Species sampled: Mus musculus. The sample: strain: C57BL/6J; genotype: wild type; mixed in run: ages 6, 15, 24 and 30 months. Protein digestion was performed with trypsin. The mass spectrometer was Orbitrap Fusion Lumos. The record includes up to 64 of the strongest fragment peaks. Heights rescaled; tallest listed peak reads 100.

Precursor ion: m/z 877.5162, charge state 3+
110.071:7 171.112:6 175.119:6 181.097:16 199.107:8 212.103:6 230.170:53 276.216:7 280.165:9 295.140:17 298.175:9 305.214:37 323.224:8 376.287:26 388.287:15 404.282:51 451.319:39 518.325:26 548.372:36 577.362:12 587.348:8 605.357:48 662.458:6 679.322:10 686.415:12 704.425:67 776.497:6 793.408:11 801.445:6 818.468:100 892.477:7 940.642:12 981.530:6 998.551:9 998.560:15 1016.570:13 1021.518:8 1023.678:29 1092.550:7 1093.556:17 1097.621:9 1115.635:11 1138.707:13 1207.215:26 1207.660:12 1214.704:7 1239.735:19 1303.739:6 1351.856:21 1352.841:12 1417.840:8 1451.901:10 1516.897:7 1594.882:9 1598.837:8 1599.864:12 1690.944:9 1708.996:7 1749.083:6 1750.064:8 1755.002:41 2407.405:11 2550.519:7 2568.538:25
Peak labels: [(451.32, "y1+ +K[TMTpro]"), (940.64, "y3+ +GK[TMTpro]"), (404.28, "b1+ +[TMTpro]-V"), (518.33, "b2+ +N"), (605.36, "b3+ +S"), (704.43, "b4+ +V"), (818.47, "b5+ +N"), (1016.57, "b7+ +PT"), (1115.64, "b8+ +V"), (1214.70, "b9+ +V"), (1023.68, "y4-CH4SO+"), (1138.71, "y5-CH4SO+"), (1352.84, "y7-CH4SO+"), (1451.90, "y8-CH4SO+"), (1749.08, "y11-CH4SO+"), (587.35, "b3-H2O+"), (686.42, "b4-H2O+"), (801.45, "b5-NH3+"), (998.56, "b7-H2O+"), (1097.62, "b8-H2O+"), (376.29, "a1+"), (577.36, "a3+"), (171.11, "int(PT-CO)"), (181.10, "int(PT-H2O)"), (199.11, "int(PT)"), (212.10, "int(NP)"), (280.17, "int(PTV-H2O)"), (298.18, "int(PTV)"), (305.21, "cleaved tag")]
Top hit: [TMTpro]-VNSVNPTVVLTDM[Oxidation]GK[TMTpro]K[TMTpro]
Conf.: 99%
Chemical formula: C97[13C]21H203N23[15N]6O34S
Calculated mass: 2629.5295 Da
Cleavages seen: 10 of 15
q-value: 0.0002
From protein: Carbonyl reductase [NADPH] 2 (Cbr2, P08074)
Residues: 174-189
Taxon: Mus musculus
Residues the ladder does not order: P6-T7, L10-M13, G14-K15